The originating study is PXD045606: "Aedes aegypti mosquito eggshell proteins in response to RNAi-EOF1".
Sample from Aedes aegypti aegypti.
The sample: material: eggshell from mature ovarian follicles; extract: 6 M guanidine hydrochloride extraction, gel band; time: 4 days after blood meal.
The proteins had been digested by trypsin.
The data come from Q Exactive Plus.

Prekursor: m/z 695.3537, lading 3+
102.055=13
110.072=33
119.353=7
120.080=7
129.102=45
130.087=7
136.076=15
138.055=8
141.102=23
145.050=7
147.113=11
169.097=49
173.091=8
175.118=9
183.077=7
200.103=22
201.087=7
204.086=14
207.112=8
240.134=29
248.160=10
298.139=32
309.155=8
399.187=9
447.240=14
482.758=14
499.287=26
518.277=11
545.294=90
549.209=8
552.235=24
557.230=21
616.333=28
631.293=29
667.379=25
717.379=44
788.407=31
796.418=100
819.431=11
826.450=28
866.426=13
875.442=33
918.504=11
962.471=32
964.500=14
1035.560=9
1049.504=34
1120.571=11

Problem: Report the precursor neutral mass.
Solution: Subtract 1.00728 from the m/z and multiply the result by 3: 2083.039 Da.

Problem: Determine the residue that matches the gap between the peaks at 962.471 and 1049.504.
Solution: A residue mass of 87.032, that of serine (S), matches the observed gap of 87.033.

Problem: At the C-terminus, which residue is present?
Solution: It is lysine (K).

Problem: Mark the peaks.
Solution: 102.055 (immonium E), 129.102 (y1-H2O), 130.087 (y1-NH3), 141.102 (internal AP-CO), 147.113 (y1), 169.097 (internal AP), 173.091 (internal TA), 183.077 (internal AE-H2O), 201.087 (internal AE), 240.134 (internal APA), 248.160 (y2), 298.139 (internal PAE), 399.187 (internal PAET), 447.240 (b9++), 482.758 (b10++), 499.287 (b5), 518.277 (b11++), 545.294 (y5), 616.333 (y6), 667.379 (b7), 717.379 (y7), 788.407 (y8), 796.418 (b8), 875.442 (y9), 962.471 (y10), 964.500 (b10), 1035.560 (b11), 1049.504 (y11)

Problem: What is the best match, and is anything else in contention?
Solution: KPTTAPAEPAASSSATAPAETK
Match probability: 0.99

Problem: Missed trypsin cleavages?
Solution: Missed cleavages: none.

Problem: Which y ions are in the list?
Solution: y1, y2, y5, y6, y7, y8, y9, y10 and y11.